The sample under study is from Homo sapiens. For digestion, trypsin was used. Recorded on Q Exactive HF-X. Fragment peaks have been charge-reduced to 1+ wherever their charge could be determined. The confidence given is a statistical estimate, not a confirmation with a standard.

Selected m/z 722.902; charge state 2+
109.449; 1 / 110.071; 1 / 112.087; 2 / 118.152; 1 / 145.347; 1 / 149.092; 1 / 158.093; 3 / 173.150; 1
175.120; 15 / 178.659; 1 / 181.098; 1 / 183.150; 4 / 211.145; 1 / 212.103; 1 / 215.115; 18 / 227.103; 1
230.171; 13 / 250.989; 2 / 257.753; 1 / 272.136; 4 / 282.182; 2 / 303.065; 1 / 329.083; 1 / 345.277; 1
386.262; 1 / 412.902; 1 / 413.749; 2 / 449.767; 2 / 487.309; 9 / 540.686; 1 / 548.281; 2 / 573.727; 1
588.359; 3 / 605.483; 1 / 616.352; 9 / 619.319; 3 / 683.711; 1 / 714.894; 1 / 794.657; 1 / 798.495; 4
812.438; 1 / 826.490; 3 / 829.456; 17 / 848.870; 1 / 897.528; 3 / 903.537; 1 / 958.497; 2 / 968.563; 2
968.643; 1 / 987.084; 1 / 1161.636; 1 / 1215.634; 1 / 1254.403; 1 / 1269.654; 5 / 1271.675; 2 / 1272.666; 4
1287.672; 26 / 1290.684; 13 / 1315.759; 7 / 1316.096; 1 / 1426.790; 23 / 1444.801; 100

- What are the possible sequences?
  1) EK(+229.16)EPIAASTNR (confidence 0.99)

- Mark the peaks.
  1444.801 [precursor] | 829.456 [y8] | 175.120 [y1] | 230.171 [tag ion] | 616.352 [b3] | 487.309 [b2] | 1315.759 [y10] | 272.136 [y2-NH3] | 798.495 [a5] | 897.528 [b6] | 826.490 [b5] | 619.319 [y6] | 588.359 [a3] | 158.093 [y1-NH3] | 112.087 [R-NH3 immonium] | 413.749 [b5++] | 968.563 [b7] | 548.281 [y5] | 958.497 [y9] | 282.182 [internal-PIA]

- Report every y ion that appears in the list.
  y1, y5, y6, y8, y9 and y10.

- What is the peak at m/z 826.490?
  The ion observed at m/z 826.490 is b5. It represents the first 5 residues (EKEPI), charge 1+.

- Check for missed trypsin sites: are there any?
  1, on the C-terminal side of K2.

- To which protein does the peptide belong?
  Spectrin alpha chain, non-erythrocytic 1 (SPTAN1, Q13813), residues 802 to 812.